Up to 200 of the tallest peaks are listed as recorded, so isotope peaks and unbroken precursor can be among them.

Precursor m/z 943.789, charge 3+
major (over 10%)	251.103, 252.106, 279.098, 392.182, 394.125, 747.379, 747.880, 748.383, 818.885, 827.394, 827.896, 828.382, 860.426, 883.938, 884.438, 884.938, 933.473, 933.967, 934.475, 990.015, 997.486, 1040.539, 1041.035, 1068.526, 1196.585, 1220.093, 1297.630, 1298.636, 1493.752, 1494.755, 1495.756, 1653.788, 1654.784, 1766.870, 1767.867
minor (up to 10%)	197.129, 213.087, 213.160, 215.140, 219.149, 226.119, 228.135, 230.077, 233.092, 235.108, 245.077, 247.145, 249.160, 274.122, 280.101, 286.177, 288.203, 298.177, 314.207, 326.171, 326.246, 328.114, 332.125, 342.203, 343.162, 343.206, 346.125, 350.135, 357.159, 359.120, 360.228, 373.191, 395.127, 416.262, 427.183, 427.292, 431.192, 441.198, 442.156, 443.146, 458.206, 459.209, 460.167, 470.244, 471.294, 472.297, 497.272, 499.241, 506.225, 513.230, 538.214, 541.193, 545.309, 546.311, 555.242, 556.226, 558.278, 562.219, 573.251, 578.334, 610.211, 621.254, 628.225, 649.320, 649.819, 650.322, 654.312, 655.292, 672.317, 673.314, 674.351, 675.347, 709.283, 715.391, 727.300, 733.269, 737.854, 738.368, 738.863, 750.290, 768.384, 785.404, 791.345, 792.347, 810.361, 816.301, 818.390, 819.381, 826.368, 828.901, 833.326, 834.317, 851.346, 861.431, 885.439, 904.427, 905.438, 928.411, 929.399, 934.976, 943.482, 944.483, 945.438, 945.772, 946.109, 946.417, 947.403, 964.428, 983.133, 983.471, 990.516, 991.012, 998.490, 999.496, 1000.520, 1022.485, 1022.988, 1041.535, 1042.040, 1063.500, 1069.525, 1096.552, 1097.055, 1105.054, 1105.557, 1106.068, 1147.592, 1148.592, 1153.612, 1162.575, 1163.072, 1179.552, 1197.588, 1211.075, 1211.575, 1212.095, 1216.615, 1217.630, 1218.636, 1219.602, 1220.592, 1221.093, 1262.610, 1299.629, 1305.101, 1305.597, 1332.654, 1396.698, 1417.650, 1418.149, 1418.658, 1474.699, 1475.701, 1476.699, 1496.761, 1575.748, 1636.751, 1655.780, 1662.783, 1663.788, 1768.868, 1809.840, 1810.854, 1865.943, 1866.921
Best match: DYINDETLVLC(+57.02)PVTQAHWEEQLR
Probability: 0.99
Mods: carbamidomethylation on C11; Monoisotopic mass: 2828.3439 Da; Cleavages seen: 20 of 22; Protein: Glutamate synthase [NADPH] large chain (Pden_0488, A1AZA6); Residues: 1437-1459
Ions assigned: PV internal 197.129, LV internal 213.160, TL internal 215.140, IN internal 228.135, ND internal 230.077, DE internal 245.077, a2 251.103, a2 M+1 252.106, LC(+57.02) internal 274.122, b2 279.098, b2 M+1 280.101, y2 288.203, PVT internal 298.177, TLV internal 314.207, LVL internal 326.246, DET-H2O internal 328.114, IND internal 343.162, DET internal 346.125, C(+57.02)PV internal 357.159, NDE internal 359.120, VLC(+57.02) internal 373.191, b3 392.182, y3 416.262, TLVL internal 427.292, C(+57.02)PVT internal 458.206, DETL internal 459.209, NDET internal 460.167, VLC(+57.02)P internal 470.244, PVTQA internal 497.272, b4 506.225, y4 545.309, y4 M+1 546.311, b5 621.254, y10 2+ 649.320, y10 2+ M+1 649.819, y10 2+ M+2 650.322, y5 674.351, b6-NH3 733.269, y12-H2O 2+ 738.368, y12-H2O 2+ M+1 738.863, y12 2+ 747.379, y12 2+ M+1 747.880, y12 2+ M+2 748.383, b6 750.290, y13-H2O 2+ 818.390, y13-NH3 2+ 818.885, y13-NH3 2+ M+1 819.381, y13 2+ 827.394, y13 2+ M+1 827.896, b7-H2O 833.326, b7-NH3 834.317, b7 851.346, y6 860.426, y6 M+1 861.431, y14 2+ 883.938, y14 2+ M+1 884.438, y14 2+ M+2 884.938, y14 2+ M+3 885.439, y15 2+ 933.473, y15 2+ M+1 933.967, y15 2+ M+2 934.475, y15 2+ M+3 934.976, b8-H2O 946.417, b8-NH3 947.403, b8 964.428, y16 2+ 990.015, y16 2+ M+1 990.516, y16 2+ M+2 991.012, y7 997.486, y7 M+1 998.490, y7 M+2 999.496, y17 2+ 1040.539, y17 2+ M+1 1041.035, y17 2+ M+2 1041.535, y17 2+ M+3 1042.040, b9 1063.500, y8 1068.526, y8 M+1 1069.525, y18-NH3 2+ 1096.552, y18-NH3 2+ M+1 1097.055, y18 2+ 1105.054, y18 2+ M+1 1105.557, y18 2+ M+2 1106.068, y19 2+ 1162.575, y19 2+ M+1 1163.072, y9-NH3 1179.552, y9 1196.585, y9 M+1 1197.588, y20-NH3 2+ 1211.075, y20-NH3 2+ M+1 1211.575, y20 2+ 1219.602, y10 1297.630, y10 M+1 1298.636, y10 M+2 1299.629, y11 1396.698, y12 1493.752, y12 M+1 1494.755, y12 M+2 1495.756, y12 M+3 1496.761, y13-NH3 1636.751, y13 1653.788, y13 M+1 1654.784, y13 M+2 1655.780, y14 1766.870, y14 M+1 1767.867, y14 M+2 1768.868, y15 1865.943
Probably mixed in: DYDFSVVLPQHNEGQPHFSTPDDFGDLHGNLFK/4 at m/z 943.94, with b3 394.125, b4 541.193, y5 578.334, b5 628.225, y6 715.391, b6 727.300, b7 826.368, y9 1000.520, y10 1147.592, y13 1474.699, y14 1575.748, y15 1662.783, y16 1809.840

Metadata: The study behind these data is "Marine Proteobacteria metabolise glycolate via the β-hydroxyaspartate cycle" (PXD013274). Species of origin: Paracoccus denitrificans PD1222. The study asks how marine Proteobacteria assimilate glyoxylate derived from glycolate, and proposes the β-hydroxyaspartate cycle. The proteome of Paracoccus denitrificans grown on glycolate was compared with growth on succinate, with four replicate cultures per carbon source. The sample: strain: PD1222; material: cells; time: mid-exponential phase; extract: SDS lysate, tryptic peptides (SP3). Digestion of the proteins employed trypsin. For these measurements the instrument was Q Exactive.